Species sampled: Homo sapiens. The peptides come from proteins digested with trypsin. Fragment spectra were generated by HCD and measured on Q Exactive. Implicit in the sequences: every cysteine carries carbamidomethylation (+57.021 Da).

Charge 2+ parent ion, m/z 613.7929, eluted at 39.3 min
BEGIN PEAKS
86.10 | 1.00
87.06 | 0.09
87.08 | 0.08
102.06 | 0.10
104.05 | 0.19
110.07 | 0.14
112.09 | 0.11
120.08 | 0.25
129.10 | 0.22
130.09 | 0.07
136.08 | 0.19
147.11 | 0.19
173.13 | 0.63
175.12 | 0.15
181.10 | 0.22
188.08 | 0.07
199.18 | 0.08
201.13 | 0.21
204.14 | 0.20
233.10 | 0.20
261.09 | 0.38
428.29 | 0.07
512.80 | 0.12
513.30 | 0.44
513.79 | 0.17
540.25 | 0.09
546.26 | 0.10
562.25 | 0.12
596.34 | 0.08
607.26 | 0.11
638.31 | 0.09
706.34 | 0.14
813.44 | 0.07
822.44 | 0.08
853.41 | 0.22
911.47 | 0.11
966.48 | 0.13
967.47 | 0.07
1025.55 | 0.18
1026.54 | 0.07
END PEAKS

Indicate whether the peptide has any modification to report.
The answer is no.

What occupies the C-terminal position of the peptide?
K, lysine.

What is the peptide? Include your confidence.
* MEIFVDDETK, probability 0.99

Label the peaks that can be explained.
- 86.10: immonium L/I
- 102.06: immonium E
- 104.05: immonium M
- 120.08: immonium F
- 129.10: y1-H2O
- 130.09: y1-NH3
- 147.11: y1
- 233.10: a2
- 261.09: b2
- 607.26: y5
- 706.34: y6
- 853.41: y7
- 966.48: y8

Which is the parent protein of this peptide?
Spliceosome RNA helicase DDX39B (DDX39B, Q13838), residues 247 to 256.

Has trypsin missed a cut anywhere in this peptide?
No missed sites.